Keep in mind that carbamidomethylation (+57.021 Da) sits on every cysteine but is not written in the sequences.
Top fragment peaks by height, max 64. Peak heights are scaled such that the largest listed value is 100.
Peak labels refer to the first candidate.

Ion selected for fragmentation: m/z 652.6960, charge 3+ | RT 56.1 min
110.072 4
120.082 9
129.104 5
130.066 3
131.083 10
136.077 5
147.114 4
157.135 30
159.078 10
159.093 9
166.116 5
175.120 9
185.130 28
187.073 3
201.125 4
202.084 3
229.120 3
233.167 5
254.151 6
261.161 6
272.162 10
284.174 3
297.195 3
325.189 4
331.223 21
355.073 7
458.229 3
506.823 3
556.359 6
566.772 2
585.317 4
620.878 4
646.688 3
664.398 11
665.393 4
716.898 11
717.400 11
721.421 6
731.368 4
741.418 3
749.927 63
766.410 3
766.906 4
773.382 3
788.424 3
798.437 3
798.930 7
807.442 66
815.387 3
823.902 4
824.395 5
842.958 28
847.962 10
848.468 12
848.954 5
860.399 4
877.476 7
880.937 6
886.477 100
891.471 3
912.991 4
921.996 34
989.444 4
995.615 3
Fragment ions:
175.120  y1 +R
331.223  y2 +R
166.116  y2++
506.823  y8++
556.359  y9++ +V
620.878  y10++ +E
664.398  y11++ +S
721.421  y12++ +N
749.927  y13++ +G
807.442  y14++ +N(deam)
842.958  y15++ +A
886.477  y16++ +S
921.996  y17++ +A
185.130  b2 +LA
272.162  b3 +S
458.229  b5 +AN(deam)
891.471  b17++
995.615  y8-NH3
741.418  y13-NH3++
798.437  y14-H2O++
798.930  y14-NH3++
877.476  y16-H2O++
912.991  y17-H2O++
254.151  b3-H2O
325.189  b4-H2O
157.135  a2
646.688  parent-H2O+++
Suggested sequence: LASAN(deam)GNSEVVKLLLDRR
Estimated confidence: very likely, 90%
Mods: deamidation on N5
Calculated mass: 1955.0800 Da
Cleavages seen: 12 of 17
Measured neutral mass: 1955.066 Da
Residues the ladder does not order: V11-D16

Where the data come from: Species: Homo sapiens. Ions fragmented via HCD.